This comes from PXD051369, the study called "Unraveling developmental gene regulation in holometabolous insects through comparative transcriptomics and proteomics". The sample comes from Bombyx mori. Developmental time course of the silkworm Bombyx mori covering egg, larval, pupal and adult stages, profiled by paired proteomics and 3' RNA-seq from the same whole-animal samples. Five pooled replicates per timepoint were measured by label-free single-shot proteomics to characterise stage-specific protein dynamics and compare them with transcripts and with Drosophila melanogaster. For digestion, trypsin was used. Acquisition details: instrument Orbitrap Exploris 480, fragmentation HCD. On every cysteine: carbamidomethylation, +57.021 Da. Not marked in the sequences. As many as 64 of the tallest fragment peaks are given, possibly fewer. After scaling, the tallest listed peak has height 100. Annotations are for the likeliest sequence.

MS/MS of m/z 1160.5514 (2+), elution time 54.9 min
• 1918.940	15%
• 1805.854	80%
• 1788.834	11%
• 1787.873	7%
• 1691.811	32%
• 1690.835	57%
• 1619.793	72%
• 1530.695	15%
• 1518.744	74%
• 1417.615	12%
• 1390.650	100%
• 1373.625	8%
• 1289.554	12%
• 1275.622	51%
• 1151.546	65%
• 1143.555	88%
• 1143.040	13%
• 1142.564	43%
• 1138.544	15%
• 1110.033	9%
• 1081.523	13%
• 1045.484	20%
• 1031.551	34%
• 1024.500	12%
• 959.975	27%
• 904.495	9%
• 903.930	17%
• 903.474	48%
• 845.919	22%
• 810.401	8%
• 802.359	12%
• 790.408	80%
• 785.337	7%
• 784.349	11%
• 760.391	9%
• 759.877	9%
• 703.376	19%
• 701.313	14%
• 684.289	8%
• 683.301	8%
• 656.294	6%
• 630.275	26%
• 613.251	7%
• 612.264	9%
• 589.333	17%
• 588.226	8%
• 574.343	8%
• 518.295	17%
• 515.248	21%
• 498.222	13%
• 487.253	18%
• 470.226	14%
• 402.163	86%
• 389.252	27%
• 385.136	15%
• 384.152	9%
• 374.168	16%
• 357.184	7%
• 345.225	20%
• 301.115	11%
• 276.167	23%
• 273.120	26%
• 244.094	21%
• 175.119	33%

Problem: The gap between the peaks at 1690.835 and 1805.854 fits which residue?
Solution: With a residue mass of 115.027, aspartate (D) matches the gap of 115.019.

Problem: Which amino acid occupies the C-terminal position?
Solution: Arginine, symbol R.

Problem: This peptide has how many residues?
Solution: Number of residues: 21.

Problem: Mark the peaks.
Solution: 175.119 (y1 +R), 276.167 (y2 +T), 389.252 (y3 +I), 518.295 (y4 +E), 589.333 (y5 +A), 703.376 (y6 +N), 790.408 (y7 +S), 1031.551 (y9 +QI), 1275.622 (y11 +DE), 1390.650 (y12 +D), 1518.744 (y13 +K), 759.877 (y13²⁺), 1619.793 (y14 +T), 810.401 (y14²⁺), 1690.835 (y15 +A), 845.919 (y15²⁺), 1805.854 (y16 +D), 1918.940 (y17 +I), 959.975 (y17²⁺), 1024.500 (y18²⁺ +E), 1081.523 (y19²⁺ +N), 1110.033 (y20²⁺ +G), 273.120 (b3 +TGN), 402.163 (b4 +E), 515.248 (b5 +I), 630.275 (b6 +D), 701.313 (b7 +A), 802.359 (b8 +T), 1045.484 (b10 +KD), 1289.554 (b12 +DE), 1417.615 (b13 +Q), 1530.695 (b14 +I), 1373.625 (y12-NH3), 1788.834 (y16-NH3), 384.152 (b4-H2O), 385.136 (b4-NH3), 498.222 (b5-NH3), 612.264 (b6-H2O), 613.251 (b6-NH3), 683.301 (b7-H2O), 684.289 (b7-NH3), 784.349 (b8-H2O), 785.337 (b8-NH3), 374.168 (a4), 487.253 (a5), 1151.546 (parent-H2O²⁺), 244.094 (NE internal), 301.115 (GNE internal)

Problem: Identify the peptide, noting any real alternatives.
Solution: TGNEIDATKDDEQISNAEITR, 0.99

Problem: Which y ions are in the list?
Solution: y1, y2, y3, y4, y5, y6, y7, y9, y11, y12, y13, y14, y15, y16, y17, y18, y19 and y20.

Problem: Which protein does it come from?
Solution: Inter-alpha-trypsin inhibitor heavy chain H4-like (A0A8R2HM57), residues 219 to 239; it is shared, with other genes numbering 3.